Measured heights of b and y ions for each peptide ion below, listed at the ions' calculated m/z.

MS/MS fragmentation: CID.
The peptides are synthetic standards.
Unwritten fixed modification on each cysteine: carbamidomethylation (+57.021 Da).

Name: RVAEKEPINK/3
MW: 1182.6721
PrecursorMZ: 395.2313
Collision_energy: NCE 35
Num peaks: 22
147.113 11 y1
164.111 2 b3++
236.150 23 y4++
256.177 6 b2
261.156 23 y2
292.679 8 b5++
300.671 7 y5++
327.214 13 b3
357.201 86 b6++
364.719 23 y6++
374.240 21 y3
405.727 5 b7++
429.240 5 y7++
456.257 47 b4
462.269 26 b8++
464.759 11 y8++
471.293 100 y4
514.293 3 y9++
519.291 24 b9++
584.352 28 b5
600.335 14 y5
713.394 9 b6

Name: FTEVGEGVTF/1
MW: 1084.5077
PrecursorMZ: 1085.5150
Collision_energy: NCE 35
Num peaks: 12
378.166 3 b3
477.234 6 b4
534.256 5 b5
552.266 4 y5
609.288 22 y6
663.298 13 b6
708.356 16 y7
720.320 14 b7
819.388 100 b8
837.399 6 y8
920.436 54 b9
938.447 1 y9

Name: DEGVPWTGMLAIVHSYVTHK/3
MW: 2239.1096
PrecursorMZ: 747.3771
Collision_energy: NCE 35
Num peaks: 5
245.077 3 b2
302.098 6 b3
401.167 8 b4
920.482 100 y16++
998.527 7 y18++

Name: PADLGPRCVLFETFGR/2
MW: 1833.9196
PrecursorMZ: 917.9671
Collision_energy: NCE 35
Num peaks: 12
480.257 5 y4
691.356 1 y11++
719.867 2 y12++
756.367 1 y6
776.409 100 y13++
833.922 2 y14++
869.452 2 y7
968.520 2 y8
1079.567 2 b10
1128.551 2 y9
1226.635 2 b11
1355.678 5 b12

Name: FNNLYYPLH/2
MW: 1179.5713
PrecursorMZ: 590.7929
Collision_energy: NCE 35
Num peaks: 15
262.119 21 b2
269.161 1 y2
366.214 39 y3
376.162 14 b3
460.237 4 y7++
489.246 33 b4
517.259 3 y8++
529.277 73 y4
652.309 27 b5
692.340 100 y5
805.424 19 y6
815.372 15 b6
919.467 28 y7
1025.509 2 b8
1033.510 3 y8

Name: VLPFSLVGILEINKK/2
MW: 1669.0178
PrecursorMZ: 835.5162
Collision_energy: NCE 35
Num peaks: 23
389.251 2 y3
502.335 3 y4
544.313 4 b5
607.379 2 y11++
631.377 5 y5
657.397 3 b6
729.440 100 y13++
744.461 7 y6
756.465 5 b7
762.463 1 b14++
785.982 5 y14++
813.487 12 b8
857.545 3 y7
914.567 19 y8
926.571 3 b9
1013.635 11 y9
1039.655 2 b10
1126.719 4 y10
1168.698 2 b11
1213.751 4 y11
1281.782 1 b12
1360.820 1 y12
1457.873 6 y13

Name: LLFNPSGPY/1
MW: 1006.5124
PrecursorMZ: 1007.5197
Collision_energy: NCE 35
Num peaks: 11
336.155 6 y3
423.187 2 y4
488.287 4 b4
520.240 100 y5
585.340 3 b5
634.283 30 y6
672.372 9 b6
729.393 35 b7
781.352 15 y7
826.446 5 b8
894.436 1 y8

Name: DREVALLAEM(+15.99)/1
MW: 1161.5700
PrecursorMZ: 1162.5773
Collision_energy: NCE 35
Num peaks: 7
500.246 1 b4
571.283 2 b5
684.367 3 b6
797.452 5 b7
868.489 6 b8
997.531 53 b9
1047.550 100 y9

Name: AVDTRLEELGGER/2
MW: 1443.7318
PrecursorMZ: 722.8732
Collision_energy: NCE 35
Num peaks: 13
418.204 2 y4
531.289 9 y5
543.289 1 b5
571.296 3 b11++
580.307 100 y10++
637.820 3 y11++
660.331 6 y6
785.415 4 b7
789.374 2 y7
902.458 6 y8
914.458 7 b8
1027.542 2 b9
1270.627 4 b12

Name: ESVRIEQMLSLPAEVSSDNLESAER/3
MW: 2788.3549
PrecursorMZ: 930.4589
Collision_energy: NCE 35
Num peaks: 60
304.162 5 y2
316.150 2 b3
352.682 2 y6++
357.693 2 b6++
375.199 8 y3
409.704 2 y7++
462.231 30 y4
467.217 2 y8++
472.251 4 b4
487.242 7 b8++
510.733 3 y9++
543.784 4 b9++
585.336 7 b5
587.300 11 b10++
591.273 28 y5
603.784 7 y11++
643.842 5 b11++
668.305 3 y12++
692.369 8 b12++
703.823 6 y13++
704.357 17 y6
714.378 9 b6
727.887 8 b13++
752.350 100 y14++
792.409 13 b14++
808.892 15 y15++
818.400 26 y7
841.943 23 b15++
842.437 38 b7
852.408 16 y16++
885.459 22 b16++
908.950 45 y17++
973.477 11 b8
974.470 7 y18++
986.488 8 b18++
1020.459 48 y9
1038.499 5 y19++
1043.510 10 b19++
1086.561 24 b9
1100.052 21 b20++
1103.021 6 y20++
1107.491 72 y10
1164.573 47 b21++
1173.593 22 b10
1206.560 23 y11
1237.613 6 y22++
1243.608 12 b23++
1286.677 93 b11
1287.147 66 y23++
1308.129 13 b24++
1330.663 5 y24++
1335.602 7 y12
1383.730 2 b12
1406.639 7 y13
1454.767 3 b13
1503.692 48 y14
1583.810 2 b14
1616.776 2 y15
1682.878 2 b15
1703.808 3 y16

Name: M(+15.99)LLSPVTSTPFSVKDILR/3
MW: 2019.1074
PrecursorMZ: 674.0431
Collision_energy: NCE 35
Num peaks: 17
261.127 12 b2
374.211 19 b3
401.287 2 y3
461.243 10 b4
537.819 4 y9++
588.343 2 y10++
631.859 4 y11++
644.409 1 y5
657.364 1 b6
682.383 5 y12++
731.917 3 y13++
780.443 100 y14++
810.421 1 b15++
823.959 65 y15++
880.501 88 y16++
937.043 5 y17++
1074.631 4 y9

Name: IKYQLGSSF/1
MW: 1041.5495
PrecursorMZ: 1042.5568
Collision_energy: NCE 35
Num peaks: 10
405.250 24 b3
510.256 24 y5
533.308 20 b4
638.314 17 y6
646.392 39 b5
703.414 24 b6
790.446 56 b7
801.378 44 y7
877.478 100 b8
929.473 15 y8

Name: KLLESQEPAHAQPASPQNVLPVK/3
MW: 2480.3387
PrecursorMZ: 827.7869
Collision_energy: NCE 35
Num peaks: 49
242.186 2 b2
343.234 21 y3
355.270 4 b3
399.248 5 y7++
447.774 2 y8++
456.318 7 y4
484.313 5 b4
491.290 2 y9++
498.772 2 b9++
526.809 4 y10++
555.386 4 y5
567.301 26 b10++
571.345 5 b5
575.335 14 y11++
602.820 18 b11++
639.364 5 y12++
666.849 86 b12++
669.429 6 y6
674.883 3 y13++
699.404 7 b6
715.375 7 b13++
743.412 6 y14++
750.894 13 b14++
778.931 8 y15++
794.410 18 b15++
797.488 9 y7
891.979 10 y17++
894.541 18 y8
906.966 3 b17++
925.499 2 b8
956.008 8 y18++
963.987 8 b18++
981.573 12 y9
996.536 13 b9
999.524 36 y19++
1013.521 20 b19++
1052.610 8 y10
1064.045 24 y20++
1070.063 69 b20++
1118.590 3 b21++
1120.587 46 y21++
1133.595 11 b10
1149.663 100 y11
1168.124 6 b22++
1177.129 16 y22++
1204.632 14 b11
1277.721 11 y12
1332.691 10 b12
1348.758 8 y13

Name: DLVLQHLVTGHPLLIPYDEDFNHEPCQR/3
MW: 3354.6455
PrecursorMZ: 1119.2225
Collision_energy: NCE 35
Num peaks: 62
328.187 2 b3
441.271 3 b4
470.706 2 y7++
544.241 3 y8++
560.261 44 y4
569.329 2 b5
601.754 2 y9++
607.338 10 b11++
655.864 5 b12++
666.275 9 y10++
689.304 14 y5
706.388 13 b6
712.406 14 b13++
723.789 3 y11++
768.948 32 b14++
805.320 3 y12++
819.472 25 b7
825.490 43 b15++
826.362 19 y6
853.847 86 y13++
874.017 2 b16++
910.389 11 y14++
918.541 25 b8
940.405 10 y7
955.549 5 b17++
966.931 16 y15++
1013.062 7 b18++
1019.588 12 b9
1023.473 3 y16++
1071.999 58 y17++
1076.610 11 b10
1077.583 10 b19++
1087.474 31 y8
1135.097 2 b20++
1140.529 11 y18++
1169.039 27 y19++
1202.501 8 y9
1208.631 4 b21++
1213.669 36 b11
1219.563 41 y20++
1265.652 8 b22++
1269.098 52 y21++
1310.722 2 b12
1325.640 38 y22++
1331.543 17 y10
1334.182 15 b23++
1394.169 46 y23++
1398.703 46 b24++
1423.806 6 b13
1446.570 6 y11
1447.230 4 b25++
1458.198 4 y24++
1514.740 10 y25++
1527.245 1 b26++
1536.890 11 b14
1564.275 2 y26++
1591.274 2 b27++
1609.634 5 y12
1649.974 40 b15
1706.686 100 y13
1819.770 9 y14
1932.854 4 y15